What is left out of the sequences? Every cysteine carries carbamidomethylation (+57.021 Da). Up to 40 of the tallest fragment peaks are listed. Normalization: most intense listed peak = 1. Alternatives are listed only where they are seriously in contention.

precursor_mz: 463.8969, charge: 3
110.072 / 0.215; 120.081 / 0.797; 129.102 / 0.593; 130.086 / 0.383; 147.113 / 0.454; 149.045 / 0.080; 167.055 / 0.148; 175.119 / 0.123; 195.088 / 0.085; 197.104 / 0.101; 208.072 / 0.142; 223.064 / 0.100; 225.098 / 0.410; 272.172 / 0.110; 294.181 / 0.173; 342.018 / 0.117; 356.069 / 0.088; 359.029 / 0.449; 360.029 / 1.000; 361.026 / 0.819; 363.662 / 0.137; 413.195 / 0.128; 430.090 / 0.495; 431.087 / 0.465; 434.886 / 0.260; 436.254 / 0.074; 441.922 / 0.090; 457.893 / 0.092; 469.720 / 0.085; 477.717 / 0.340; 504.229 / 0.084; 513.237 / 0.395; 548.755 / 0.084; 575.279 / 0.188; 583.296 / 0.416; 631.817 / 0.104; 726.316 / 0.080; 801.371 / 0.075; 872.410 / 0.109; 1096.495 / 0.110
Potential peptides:
  SHSREEVEAAFK, probability 99%
Monoisotopic mass: 1388.6684 Da
Explained intensity: 52%
From protein: SnoaL-like domain-containing protein (FRAAL3378, Q0RKD6)
Organism: Frankia alni
Neutral mass: 1388.669 Da
What each peak is:
110.072 / 0.215 "imm H"; 120.081 / 0.797 "imm F"; 129.102 / 0.593 "y1-H2O"; 130.086 / 0.383 "y1-NH3"; 147.113 / 0.454 "y1"; 149.045 / 0.080 "unknown"; 167.055 / 0.148 "unknown"; 175.119 / 0.123 "unknown"; 195.088 / 0.085 "unknown"; 197.104 / 0.101 "a2"; 208.072 / 0.142 "unknown"; 223.064 / 0.100 "unknown"; 225.098 / 0.410 "b2"; 272.172 / 0.110 "unknown"; 294.181 / 0.173 "y2"; 342.018 / 0.117 "unknown"; 356.069 / 0.088 "unknown"; 359.029 / 0.449 "unknown"; 360.029 / 1.000 "unknown"; 361.026 / 0.819 "unknown"; 363.662 / 0.137 "b6++"; 413.195 / 0.128 "b7++"; 430.090 / 0.495 "unknown"; 431.087 / 0.465 "unknown"; 434.886 / 0.260 "y11+++"; 436.254 / 0.074 "y4"; 441.922 / 0.090 "unknown"; 457.893 / 0.092 "precursor-H2O+++"; 469.720 / 0.085 "unknown"; 477.717 / 0.340 "b8++"; 504.229 / 0.084 "b9-H2O++"; 513.237 / 0.395 "b9++"; 548.755 / 0.084 "b10++"; 575.279 / 0.188 "unknown"; 583.296 / 0.416 "y10++"; 631.817 / 0.104 "unknown"; 726.316 / 0.080 "b6"; 801.371 / 0.075 "unknown"; 872.410 / 0.109 "unknown"; 1096.495 / 0.110 "b10"

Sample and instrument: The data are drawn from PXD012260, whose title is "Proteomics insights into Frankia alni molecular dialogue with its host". The sample was prepared from Frankia alni ACN14a. Experimental condition: strain: ACN14a. The protein sample was treated with trypsin for digestion. Analysis was carried out on Q Exactive.